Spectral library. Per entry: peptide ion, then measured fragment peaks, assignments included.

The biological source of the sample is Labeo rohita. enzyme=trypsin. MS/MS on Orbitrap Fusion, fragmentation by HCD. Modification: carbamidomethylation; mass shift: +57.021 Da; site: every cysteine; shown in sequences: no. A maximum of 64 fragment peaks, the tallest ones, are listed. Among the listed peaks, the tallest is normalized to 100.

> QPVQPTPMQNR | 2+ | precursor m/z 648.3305
-----
101.070 → 5.8 = a1
117.101 → 6.1
124.038 → 4.8
127.085 → 2.5
129.100 → 3.2
136.074 → 6.2
147.111 → 2.4
169.131 → 2.2
171.075 → 4.4
171.111 → 3.2 = int. PT-CO
173.462 → 2.7
173.481 → 5.3
175.117 → 5.1 = y1
180.111 → 3.5
181.095 → 6.2 = int. PT-H2O
186.122 → 2.2
188.036 → 2.4
198.122 → 2.5 = a2
199.105 → 2.9 = int. PT
208.106 → 18.3 = b2-H2O
209.090 → 8.1 = b2-NH3
212.101 → 2.6
226.116 → 2.6 = b2
228.132 → 12.2 = int. VQ
234.142 → 2.9
280.163 → 8.4
284.157 → 3.2
289.160 → 3.7 = y2
307.174 → 4.6 = b3-H2O
308.157 → 5.5 = b3-NH3
323.157 → 5.2 = y5^2
325.184 → 24.8 = b3
349.167 → 2.5
408.221 → 2.6
417.216 → 2.7 = y3
422.206 → 4.2 = y7^2
435.232 → 6.8 = b4-H2O
436.217 → 6.9 = b4-NH3
477.231 → 8.1 = y8-H2O^2
546.784 → 4.2
554.286 → 3.1
585.330 → 7.6
617.306 → 2.7
628.282 → 2.7 = y5-NH3
630.313 → 2.8
630.807 → 3.2
638.804 → 4.2
639.318 → 100.0 = prec-H2O^2
645.308 → 33.9 = y5
746.352 → 5.9 = y6
808.397 → 2.8
809.405 → 14.4
815.422 → 2.8
825.398 → 4.5 = y7-H2O
826.385 → 5.3 = y7-NH3
827.379 → 2.1
843.405 → 92.0 = y7
902.444 → 2.2
953.472 → 2.4
954.438 → 7.8 = y8-NH3
971.463 → 10.8 = y8
1065.520 → 2.6
1070.529 → 19.7 = y9
1092.555 → 8.0
-----
Probability: 0.99

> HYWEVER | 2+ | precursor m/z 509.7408
-----
101.071 → 8.3
102.054 → 6.6 = imm. E
110.062 → 6.1
110.070 → 100.0 = imm. H
120.080 → 13.8
127.086 → 8.9
129.101 → 50.2
130.064 → 11.6
130.085 → 13.1
131.117 → 10.3
136.075 → 19.2 = imm. Y
143.117 → 9.9
147.112 → 24.6
159.076 → 6.6
159.091 → 20.7 = imm. W
169.096 → 5.9
173.127 → 18.5
173.471 → 52.1
175.118 → 31.3 = y1
187.125 → 6.8
187.143 → 99.4
199.179 → 11.8
201.122 → 16.8
204.133 → 11.9
215.137 → 14.9
225.121 → 6.7
226.153 → 10.2
229.118 → 8.2
234.143 → 9.8
244.164 → 46.3
252.109 → 7.1
260.154 → 83.3
273.133 → 49.7 = a2
301.127 → 39.8 = b2
303.669 → 13.1
304.163 → 8.0 = y2
308.662 → 6.6
315.165 → 10.1
317.668 → 8.2
333.172 → 17.8
351.175 → 5.8
372.221 → 9.6
387.186 → 5.8
403.226 → 10.2 = y3
452.220 → 5.8
478.202 → 6.2
532.271 → 10.7 = y4
554.265 → 11.3
554.756 → 6.5
558.299 → 18.7
575.296 → 10.0
687.354 → 6.9
690.331 → 8.2
692.313 → 7.6
703.338 → 6.1
705.371 → 5.9
718.347 → 79.0 = y5
787.349 → 6.5
788.382 → 10.0
791.381 → 9.2
805.352 → 48.8
831.459 → 8.0
864.407 → 6.8
881.409 → 67.1 = y6
-----
Probability: 0.99

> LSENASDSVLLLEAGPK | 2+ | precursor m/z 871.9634
-----
102.054 → 4.1 = imm. E
120.080 → 6.6
129.101 → 7.0 = y1-H2O
136.074 → 8.0
141.907 → 3.9
147.111 → 7.5 = y1
150.524 → 4.0
159.090 → 8.0
173.127 → 6.0 = a2
173.470 → 100.0
175.118 → 7.3
183.110 → 5.0 = b2-H2O
201.121 → 9.6 = b2
226.079 → 5.9 = int. EN-H2O
244.089 → 6.1 = int. EN
272.172 → 6.7
301.184 → 9.8 = y3
316.126 → 5.6
372.220 → 10.7 = y4
376.389 → 5.8
402.155 → 9.3 = int. SENA
437.415 → 5.7
470.221 → 5.5
501.258 → 8.0 = y5
504.309 → 9.6
515.245 → 7.4 = b5
614.344 → 12.7 = y6
615.336 → 6.2
680.331 → 5.9
710.361 → 5.9
724.389 → 8.6
727.425 → 11.7 = y7
840.513 → 23.1 = y8
939.586 → 10.7 = y9
982.445 → 6.9
1026.614 → 9.8 = y10
1141.631 → 18.1 = y11
1173.579 → 8.7
1228.656 → 26.3 = y12
1299.690 → 12.2 = y13
1413.735 → 9.0 = y14
-----
Probability: 0.99